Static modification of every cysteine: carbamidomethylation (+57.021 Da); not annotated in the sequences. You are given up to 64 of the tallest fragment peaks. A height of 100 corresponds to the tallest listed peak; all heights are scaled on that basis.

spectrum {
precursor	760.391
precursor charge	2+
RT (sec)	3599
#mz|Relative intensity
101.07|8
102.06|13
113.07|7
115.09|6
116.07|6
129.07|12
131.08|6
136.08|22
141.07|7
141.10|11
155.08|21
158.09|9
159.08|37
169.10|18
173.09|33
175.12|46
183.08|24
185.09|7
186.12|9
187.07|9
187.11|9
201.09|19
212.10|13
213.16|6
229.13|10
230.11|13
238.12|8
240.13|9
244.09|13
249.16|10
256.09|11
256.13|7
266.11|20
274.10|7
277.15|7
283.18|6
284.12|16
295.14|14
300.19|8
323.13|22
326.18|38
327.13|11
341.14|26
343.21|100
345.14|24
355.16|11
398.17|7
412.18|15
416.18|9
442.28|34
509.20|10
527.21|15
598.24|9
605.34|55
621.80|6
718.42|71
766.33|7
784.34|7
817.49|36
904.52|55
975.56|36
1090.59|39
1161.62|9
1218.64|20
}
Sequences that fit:
- EATGADASVIYVPAR, probability 99%
Molecular formula: C66H106N18O23
Theoretical neutral mass: 1518.7678 Da
Explained intensity: 83%
Protein: Succinate--CoA ligase [ADP/GDP-forming] subunit alpha, mitochondrial (Bm13824, A0A1I9GBB4)
Organism: Brugia malayi
Order not shown by the fragments: E1-A2, P13-A14
Peaks accounted for:
ion	m/z
internal-GA-CO	101.07
a1	102.06
internal-GA	129.07
internal-TG-CO	131.08
imm(Y)	136.08
internal-TG-H2O	141.07
internal-PA-CO	141.10
y1-NH3	158.09
internal-TG	159.08
internal-PA	169.10
a2	173.09
y1	175.12
b2-H2O	183.08
internal-AD	187.07
internal-SV	187.11
b2	201.09
internal-ATG-H2O	212.10
internal-VI	213.16
y2-NH3	229.13
internal-ATG	230.11
internal-GAD	244.09
internal-IY-CO	249.16
internal-DAS-H2O	256.09
internal-DAS	274.10
internal-IY	277.15
b3-H2O	284.12
internal-SVI	300.19
y3-NH3	326.18
b4-H2O	341.14
y3	343.21
internal-TGAD	345.14
b5-H2O	412.18
y4	442.28
b6-H2O	527.21
b7-H2O	598.24
y5	605.34
y6	718.42
b9-H2O	784.34
y7	817.49
y8	904.52
y9	975.56
y10	1090.59
y11	1161.62
y12	1218.64

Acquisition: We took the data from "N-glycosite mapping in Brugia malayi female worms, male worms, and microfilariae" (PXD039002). Organism of origin: Brugia malayi. Sample conditions: material: microfilariae; time: microfilariae; treatment: PNGase F deglycosylation in 18O water; extract: total tryptic peptides (no enrichment). Digest: trypsin. Acquisition: HCD on Q Exactive.